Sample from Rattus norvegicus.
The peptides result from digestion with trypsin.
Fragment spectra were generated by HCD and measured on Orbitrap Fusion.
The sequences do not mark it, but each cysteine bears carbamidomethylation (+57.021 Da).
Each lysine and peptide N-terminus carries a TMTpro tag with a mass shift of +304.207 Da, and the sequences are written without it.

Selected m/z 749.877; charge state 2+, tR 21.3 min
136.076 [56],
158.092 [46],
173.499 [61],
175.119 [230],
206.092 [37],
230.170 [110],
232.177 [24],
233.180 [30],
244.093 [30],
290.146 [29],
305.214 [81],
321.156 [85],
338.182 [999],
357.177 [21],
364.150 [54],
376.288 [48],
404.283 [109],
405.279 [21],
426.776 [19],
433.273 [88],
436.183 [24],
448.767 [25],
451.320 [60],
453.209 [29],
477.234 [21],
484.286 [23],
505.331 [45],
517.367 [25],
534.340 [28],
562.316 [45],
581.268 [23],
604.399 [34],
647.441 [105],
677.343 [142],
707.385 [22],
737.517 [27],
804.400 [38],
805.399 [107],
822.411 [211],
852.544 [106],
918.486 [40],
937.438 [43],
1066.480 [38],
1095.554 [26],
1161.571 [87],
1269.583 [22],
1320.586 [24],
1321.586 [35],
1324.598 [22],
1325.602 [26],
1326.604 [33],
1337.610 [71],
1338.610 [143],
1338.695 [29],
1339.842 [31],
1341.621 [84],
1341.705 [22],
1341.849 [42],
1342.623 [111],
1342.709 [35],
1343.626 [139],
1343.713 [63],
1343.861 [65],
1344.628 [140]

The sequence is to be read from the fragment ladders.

The precursor appears at m/z 749.877 with charge 2+; its neutral mass is 1497.739 Da.

In the y series, reading runs from the C-terminus and begins at water plus a proton (19.018):
y1 175.119: +156.101 = R
y2 338.182: +163.063 = Y
y3 453.209: +115.027 = D
y4 581.268: +128.059 = Q
y6 822.411: +241.143 = a gap that fits L/I + Q (order open)
y7 937.438: +115.027 = D
y8 1066.480: +129.042 = E
MH+ minus the last y ion: 432.27 = Q with the terminal +304.21

b ladder (N-terminus first), start = proton (1.007):
b1 433.273: +432.266 = Q with the terminal +304.21
b2 562.316: +129.043 = E
b3 677.343: +115.027 = D
b4 805.399: +128.056 = Q
b5 918.486: +113.087 = L/I
b7 1161.571: +243.085 = a gap that fits D + Q, or E + N, or G + W (order open)
End of the b ladder to MH+ - H2O: 319.17 = a gap that fits R + Y (order open)

Calculated mass 1497.738 Da; matched peptide QEDQLQDYR. Note that the steps do not separate L from I.

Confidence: 99%
Assignments: 136.076 (immonium Y); 158.092 (y1-NH3); 175.119 (y1); 244.093 (int. DQ); 305.214 (whole tag); 321.156 (y2-NH3); 338.182 (y2); 357.177 (int. DQL); 405.279 (a1); 433.273 (b1); 436.183 (y3-NH3); 453.209 (y3); 562.316 (b2); 581.268 (y4); 677.343 (b3); 804.400 (y6-H2O); 805.399 (b4); 822.411 (y6); 918.486 (b5); 937.438 (y7); 1066.480 (y8); 1161.571 (b7)